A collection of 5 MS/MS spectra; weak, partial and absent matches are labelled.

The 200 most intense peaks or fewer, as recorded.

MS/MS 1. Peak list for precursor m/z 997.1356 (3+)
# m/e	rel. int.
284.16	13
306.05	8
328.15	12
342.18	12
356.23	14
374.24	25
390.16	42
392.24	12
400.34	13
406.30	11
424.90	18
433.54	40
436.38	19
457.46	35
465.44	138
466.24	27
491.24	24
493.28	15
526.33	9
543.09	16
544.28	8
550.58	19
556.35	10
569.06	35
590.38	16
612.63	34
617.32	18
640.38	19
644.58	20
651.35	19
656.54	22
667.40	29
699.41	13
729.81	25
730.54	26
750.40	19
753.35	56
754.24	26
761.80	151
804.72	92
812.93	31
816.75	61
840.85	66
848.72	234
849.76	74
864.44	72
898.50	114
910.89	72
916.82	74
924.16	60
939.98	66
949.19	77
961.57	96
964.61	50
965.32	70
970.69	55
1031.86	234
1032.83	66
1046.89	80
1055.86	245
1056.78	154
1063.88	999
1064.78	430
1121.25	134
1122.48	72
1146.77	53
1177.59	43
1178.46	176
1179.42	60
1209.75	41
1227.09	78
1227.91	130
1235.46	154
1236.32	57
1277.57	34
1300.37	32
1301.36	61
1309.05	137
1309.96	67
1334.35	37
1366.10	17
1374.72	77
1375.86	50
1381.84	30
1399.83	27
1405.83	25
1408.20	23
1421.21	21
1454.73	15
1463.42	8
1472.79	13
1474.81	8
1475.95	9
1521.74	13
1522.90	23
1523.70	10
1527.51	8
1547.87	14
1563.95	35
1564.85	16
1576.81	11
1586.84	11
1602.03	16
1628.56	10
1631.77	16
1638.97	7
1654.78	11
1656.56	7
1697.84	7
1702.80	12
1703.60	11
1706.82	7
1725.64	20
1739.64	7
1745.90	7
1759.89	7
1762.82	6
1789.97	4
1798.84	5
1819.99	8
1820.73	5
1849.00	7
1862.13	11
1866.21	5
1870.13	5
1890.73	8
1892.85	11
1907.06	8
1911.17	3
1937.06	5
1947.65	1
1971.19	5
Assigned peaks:
- b3, 374.24
- y8(2+), 465.44
- y12(2+), 644.58
- y14(2+), 761.80
- y15(2+), 804.72
- y16(2+), 848.72
- b7, 864.44
- b8, 961.57
- y20(2+), 1063.88
- y21(2+), 1121.25
- b10-NH3 or y22(2+), 1178.46
- y23(2+), 1235.46
- b11-NH3, 1277.57
- y24(2+), 1309.05
- b26(2+), 1408.20
Proposed peptide: [Delta:H(2)C(2)]-TDMFNNDPSFVSSPHSTGIPGSM[Oxidation]RPLR, more likely than not; or [Delta:H(2)C(2)]-TDMFNNDPSFVSSPHSTGIP[Oxidation]GSMRPLR, less likely
Too few site-determining ions to place the modification firmly.
Measured neutral mass: 2988.385 Da

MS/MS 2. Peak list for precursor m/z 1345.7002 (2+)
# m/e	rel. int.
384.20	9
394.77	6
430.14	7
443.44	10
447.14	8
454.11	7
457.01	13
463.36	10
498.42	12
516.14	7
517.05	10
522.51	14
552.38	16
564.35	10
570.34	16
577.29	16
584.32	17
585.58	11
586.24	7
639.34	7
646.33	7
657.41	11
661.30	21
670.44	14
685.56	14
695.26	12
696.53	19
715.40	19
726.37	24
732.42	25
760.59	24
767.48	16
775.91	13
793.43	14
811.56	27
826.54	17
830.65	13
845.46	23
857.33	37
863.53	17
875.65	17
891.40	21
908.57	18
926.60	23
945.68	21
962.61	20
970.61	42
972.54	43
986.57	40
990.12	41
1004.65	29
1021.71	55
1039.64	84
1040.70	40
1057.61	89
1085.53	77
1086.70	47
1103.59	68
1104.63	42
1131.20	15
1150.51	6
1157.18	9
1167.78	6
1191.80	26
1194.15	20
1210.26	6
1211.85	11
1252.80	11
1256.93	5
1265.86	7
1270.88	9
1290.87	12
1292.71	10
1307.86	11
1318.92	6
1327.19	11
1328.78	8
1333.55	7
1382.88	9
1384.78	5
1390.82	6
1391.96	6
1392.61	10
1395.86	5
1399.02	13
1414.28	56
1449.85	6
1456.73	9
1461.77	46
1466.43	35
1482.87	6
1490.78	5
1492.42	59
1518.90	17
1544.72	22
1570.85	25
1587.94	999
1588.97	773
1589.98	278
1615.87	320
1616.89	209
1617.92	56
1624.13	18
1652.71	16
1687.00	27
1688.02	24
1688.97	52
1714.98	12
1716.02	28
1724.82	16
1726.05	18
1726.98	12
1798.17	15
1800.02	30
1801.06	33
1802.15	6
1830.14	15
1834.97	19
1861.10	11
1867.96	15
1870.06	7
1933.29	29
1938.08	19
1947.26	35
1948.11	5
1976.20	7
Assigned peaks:
- b7-H2O, 726.37
- b8, 891.40
- b9-H2O, 986.57
- b9, 1004.65
- y18-H2O(2+), 1021.71
- b10-H2O, 1085.53
- b10-H2O M+1, 1086.70
- b10, 1103.59
- b10 M+1, 1104.63
- y10, 1191.80
- y14-NH3, 1570.85
- y14, 1587.94
- y14 M+1, 1588.97
- y15, 1687.00
- y15 M+1, 1688.02
- y16, 1800.02
- y16 M+1, 1801.06
- y17, 1947.26
- y17 M+1, 1948.11
Proposed peptide: [Formyl]-LDDGTTLFLVPPSDFLTDVLQVTR, less likely
Measured neutral mass: 2689.386 Da

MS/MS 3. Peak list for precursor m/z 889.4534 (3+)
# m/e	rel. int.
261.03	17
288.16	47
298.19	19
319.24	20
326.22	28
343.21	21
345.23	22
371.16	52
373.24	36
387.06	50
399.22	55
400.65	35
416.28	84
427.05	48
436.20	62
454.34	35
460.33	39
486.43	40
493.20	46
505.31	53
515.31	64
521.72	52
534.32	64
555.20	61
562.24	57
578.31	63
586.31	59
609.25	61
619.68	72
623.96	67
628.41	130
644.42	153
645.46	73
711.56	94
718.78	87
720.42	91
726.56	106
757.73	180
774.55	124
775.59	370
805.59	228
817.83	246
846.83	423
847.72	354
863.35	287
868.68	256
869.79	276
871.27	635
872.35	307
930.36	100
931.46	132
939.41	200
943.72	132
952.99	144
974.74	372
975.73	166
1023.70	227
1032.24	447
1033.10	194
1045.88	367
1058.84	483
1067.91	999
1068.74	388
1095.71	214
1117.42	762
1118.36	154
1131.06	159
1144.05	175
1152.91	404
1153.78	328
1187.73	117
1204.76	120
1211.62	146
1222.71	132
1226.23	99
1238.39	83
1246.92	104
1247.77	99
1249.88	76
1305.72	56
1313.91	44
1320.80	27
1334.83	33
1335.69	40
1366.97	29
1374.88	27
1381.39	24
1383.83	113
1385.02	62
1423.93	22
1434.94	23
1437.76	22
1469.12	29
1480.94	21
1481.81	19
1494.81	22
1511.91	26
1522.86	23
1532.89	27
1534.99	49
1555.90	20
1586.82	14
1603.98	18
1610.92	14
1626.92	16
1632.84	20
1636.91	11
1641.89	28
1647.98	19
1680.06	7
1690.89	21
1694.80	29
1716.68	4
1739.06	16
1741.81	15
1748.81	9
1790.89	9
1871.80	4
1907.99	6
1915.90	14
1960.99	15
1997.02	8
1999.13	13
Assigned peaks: none
Proposed peptide: none found
Measured neutral mass: 2665.338 Da

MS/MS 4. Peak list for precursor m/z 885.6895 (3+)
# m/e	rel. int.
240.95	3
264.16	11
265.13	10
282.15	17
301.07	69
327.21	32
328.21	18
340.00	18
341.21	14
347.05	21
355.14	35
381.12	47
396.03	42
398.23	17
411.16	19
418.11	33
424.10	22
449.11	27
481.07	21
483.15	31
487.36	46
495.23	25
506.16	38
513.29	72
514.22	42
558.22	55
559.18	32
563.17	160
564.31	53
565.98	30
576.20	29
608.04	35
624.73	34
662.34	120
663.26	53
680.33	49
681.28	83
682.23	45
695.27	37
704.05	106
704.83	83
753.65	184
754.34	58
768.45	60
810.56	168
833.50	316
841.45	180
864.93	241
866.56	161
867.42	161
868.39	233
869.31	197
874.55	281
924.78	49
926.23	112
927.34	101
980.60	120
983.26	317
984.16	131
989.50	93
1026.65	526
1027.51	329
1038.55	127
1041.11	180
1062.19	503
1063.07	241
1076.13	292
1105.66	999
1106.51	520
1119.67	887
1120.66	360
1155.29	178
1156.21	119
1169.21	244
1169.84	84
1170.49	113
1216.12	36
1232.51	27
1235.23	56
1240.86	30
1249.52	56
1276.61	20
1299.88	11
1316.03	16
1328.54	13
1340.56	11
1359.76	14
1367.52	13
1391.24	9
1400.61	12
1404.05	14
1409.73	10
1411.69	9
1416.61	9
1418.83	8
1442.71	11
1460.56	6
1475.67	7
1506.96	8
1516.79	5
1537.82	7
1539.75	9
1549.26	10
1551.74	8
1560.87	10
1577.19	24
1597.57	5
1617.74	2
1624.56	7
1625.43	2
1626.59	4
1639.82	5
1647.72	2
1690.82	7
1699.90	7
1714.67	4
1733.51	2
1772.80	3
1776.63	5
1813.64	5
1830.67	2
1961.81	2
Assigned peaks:
- b3-H2O, 301.07
- b4, 418.11
- y3, 449.11
- y4, 506.16
- b6-H2O, 558.22
- y5, 563.17
- y5 M+1, 564.31
- b6, 576.20
- y6, 662.34
- y6 M+1, 663.26
- y12(2+), 704.05
- y13(2+), 753.65
- y14(2+), 810.56
- y8, 866.56
- y16(2+), 926.23
- y17(2+), 983.26
- y19(2+), 1076.13
- y20(2+), 1119.67
- y21(2+), 1169.21
- b12, 1249.52
Proposed peptide: GTC[Carbamidomethyl]VSAS[Formyl]NC[Carbamidomethyl]ANVC[Carbamidomethyl]HNEGFVGGNC[Carbamidomethyl]R, more likely than not
Measured neutral mass: 2654.047 Da

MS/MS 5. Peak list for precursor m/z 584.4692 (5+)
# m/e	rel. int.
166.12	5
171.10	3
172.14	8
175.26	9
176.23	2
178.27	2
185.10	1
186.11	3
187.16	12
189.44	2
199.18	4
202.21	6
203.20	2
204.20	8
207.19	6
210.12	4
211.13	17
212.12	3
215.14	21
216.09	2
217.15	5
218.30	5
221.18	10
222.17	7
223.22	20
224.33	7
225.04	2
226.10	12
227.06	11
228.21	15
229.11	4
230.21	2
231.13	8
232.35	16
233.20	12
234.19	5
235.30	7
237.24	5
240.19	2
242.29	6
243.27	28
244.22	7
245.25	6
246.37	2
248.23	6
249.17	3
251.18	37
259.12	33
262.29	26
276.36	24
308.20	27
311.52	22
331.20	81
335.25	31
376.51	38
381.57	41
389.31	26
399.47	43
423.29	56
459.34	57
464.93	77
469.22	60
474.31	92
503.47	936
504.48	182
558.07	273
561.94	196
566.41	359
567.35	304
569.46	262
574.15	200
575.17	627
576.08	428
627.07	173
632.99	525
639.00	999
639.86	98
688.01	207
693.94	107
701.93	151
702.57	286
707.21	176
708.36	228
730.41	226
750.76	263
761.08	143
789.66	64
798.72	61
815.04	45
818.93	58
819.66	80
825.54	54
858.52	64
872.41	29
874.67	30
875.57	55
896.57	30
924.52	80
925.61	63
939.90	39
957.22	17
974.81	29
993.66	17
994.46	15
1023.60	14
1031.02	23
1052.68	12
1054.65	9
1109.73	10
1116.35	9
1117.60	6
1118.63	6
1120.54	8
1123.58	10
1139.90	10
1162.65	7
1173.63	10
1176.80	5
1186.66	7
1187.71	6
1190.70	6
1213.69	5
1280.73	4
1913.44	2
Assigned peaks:
- a3, 259.12
- y3, 331.20
- b6(2+), 335.25
- b7(2+), 399.47
- y4, 459.34
- b12(3+), 474.31
- y9(2+), 503.47
- y5, 558.07
- y16-H2O(3+), 627.07
- b16(3+), 639.00
- b17(3+), 688.01
- y12(2+), 707.21
- y18(3+), 708.36
- y7, 730.41
- y13(2+) or y19(3+), 750.76
- y14(2+), 818.93
- y8, 858.52
- y16-H2O(2+), 939.90
- b17(2+), 1031.02
Proposed peptide: N[Deamidated]GNMNHKPQYPHSYEDFKGDVQPSK, more likely than not; or NGN[Deamidated]MNHKPQYPHSYEDFKGDVQPSK, less likely; or NGNMN[Deamidated]HKPQYPHSYEDFKGDVQPSK, less likely
Too few site-determining ions to place the modification firmly.
Measured neutral mass: 2917.310 Da

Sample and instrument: The sample analysed here came from Arabidopsis thaliana. Enzyme: trypsin. Mass spectrometer: LTQ Orbitrap Velos. Fragment m/z values are accurate only to about 0.5.